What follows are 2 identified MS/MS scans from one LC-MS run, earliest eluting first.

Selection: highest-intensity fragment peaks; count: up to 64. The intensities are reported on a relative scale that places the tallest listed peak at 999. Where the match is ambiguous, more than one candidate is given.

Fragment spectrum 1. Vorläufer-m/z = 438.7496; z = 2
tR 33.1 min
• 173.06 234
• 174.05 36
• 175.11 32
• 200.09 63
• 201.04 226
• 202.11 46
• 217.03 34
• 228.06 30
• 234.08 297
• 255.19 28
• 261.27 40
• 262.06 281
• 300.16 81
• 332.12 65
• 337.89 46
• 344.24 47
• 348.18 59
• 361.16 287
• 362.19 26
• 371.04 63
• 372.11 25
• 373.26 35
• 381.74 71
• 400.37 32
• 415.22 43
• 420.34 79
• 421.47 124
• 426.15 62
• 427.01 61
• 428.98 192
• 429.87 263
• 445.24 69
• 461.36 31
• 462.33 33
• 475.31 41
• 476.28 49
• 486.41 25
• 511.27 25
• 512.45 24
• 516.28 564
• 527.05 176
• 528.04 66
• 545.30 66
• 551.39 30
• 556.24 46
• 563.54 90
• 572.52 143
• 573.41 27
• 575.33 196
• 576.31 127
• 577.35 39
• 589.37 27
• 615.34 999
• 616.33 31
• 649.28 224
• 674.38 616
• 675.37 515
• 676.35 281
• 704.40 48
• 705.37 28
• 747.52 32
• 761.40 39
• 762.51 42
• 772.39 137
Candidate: NFVALANK (95%)
Peak assignments:
  234.08 a2
  261.27 y2
  262.06 b2
  332.12 y3
  361.16 b3
  362.19 b3 13C
  415.22 b4-NH3
  429.87 parent-H2O++
  445.24 y4
  516.28 y5
  545.30 b5
  615.34 y6
  616.33 b6
  762.51 y7

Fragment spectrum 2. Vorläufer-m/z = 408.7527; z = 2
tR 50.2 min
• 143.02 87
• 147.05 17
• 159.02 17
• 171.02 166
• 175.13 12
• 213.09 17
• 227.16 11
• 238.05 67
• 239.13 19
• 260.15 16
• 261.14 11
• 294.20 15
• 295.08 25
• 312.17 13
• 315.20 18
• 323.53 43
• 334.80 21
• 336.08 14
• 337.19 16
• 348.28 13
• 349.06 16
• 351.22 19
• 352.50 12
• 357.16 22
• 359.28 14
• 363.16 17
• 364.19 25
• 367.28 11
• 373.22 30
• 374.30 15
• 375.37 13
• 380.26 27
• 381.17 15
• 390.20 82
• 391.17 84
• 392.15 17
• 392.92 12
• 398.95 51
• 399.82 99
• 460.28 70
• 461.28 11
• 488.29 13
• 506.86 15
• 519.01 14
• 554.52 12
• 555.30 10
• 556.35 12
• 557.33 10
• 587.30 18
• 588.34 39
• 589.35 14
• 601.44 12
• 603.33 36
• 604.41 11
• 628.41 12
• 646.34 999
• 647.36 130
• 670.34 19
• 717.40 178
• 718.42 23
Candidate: VAWSLLK (95%)
Peak assignments:
  143.02 a2
  171.02 b2
  357.16 b3
  373.22 y3
  399.82 parent-H2O++
  460.28 y4
  461.28 y4 13C
  646.34 y5
  647.36 y5 13C
  717.40 y6
  718.42 y6 13C

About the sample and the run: Proteolysis was carried out with trypsin. The peptide ions were fragmented by CID; the mass spectrometer was LTQ Orbitrap Velos. Fragment tolerance: 0.5 m/z.